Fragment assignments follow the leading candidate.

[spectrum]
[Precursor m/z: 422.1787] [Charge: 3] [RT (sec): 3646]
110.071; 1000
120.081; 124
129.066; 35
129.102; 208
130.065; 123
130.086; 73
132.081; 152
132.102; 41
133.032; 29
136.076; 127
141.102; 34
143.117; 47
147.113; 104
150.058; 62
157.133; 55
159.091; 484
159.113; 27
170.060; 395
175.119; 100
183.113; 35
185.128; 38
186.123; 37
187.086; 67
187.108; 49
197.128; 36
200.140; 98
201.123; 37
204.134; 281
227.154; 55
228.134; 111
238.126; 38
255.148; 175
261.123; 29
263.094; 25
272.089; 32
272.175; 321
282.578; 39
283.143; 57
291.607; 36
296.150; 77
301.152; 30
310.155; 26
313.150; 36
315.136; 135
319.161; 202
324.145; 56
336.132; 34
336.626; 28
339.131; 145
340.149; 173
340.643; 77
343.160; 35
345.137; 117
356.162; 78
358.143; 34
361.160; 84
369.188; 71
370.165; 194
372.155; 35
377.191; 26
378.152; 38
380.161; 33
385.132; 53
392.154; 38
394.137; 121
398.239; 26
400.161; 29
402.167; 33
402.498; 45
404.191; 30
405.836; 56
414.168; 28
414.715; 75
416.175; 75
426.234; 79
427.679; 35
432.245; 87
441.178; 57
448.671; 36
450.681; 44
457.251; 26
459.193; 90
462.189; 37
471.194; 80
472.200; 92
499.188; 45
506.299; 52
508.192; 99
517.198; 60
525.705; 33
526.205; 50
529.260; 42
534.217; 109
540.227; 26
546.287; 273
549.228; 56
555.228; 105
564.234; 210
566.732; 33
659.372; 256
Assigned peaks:
175.119: y1
272.175: y2
457.251: y4
427.679: y7^2+
471.194: y8^2+
564.234: y9^2+
324.145: b2
282.578: b4^2+
369.188: y3-NH3
462.189: y8-H2O^2+
555.228: y9-H2O^2+
296.150: a2
416.175: prec-H2O^3+
110.071: imm. H
159.091: imm. W
Interpretation: HWSDMLANPR with a calcium ion in place of two protons (+37.947 Da); the site is not settled (0.40)
Precursor neutral mass: 1263.514 Da

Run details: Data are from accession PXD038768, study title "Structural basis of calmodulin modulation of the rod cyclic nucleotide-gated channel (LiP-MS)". Species of origin: Bos taurus. Experimental condition: material: rod outer segment membranes. Proteins were proteolysed with trypsin. Mass spectrometer Orbitrap Exploris 480, fragmentation HCD.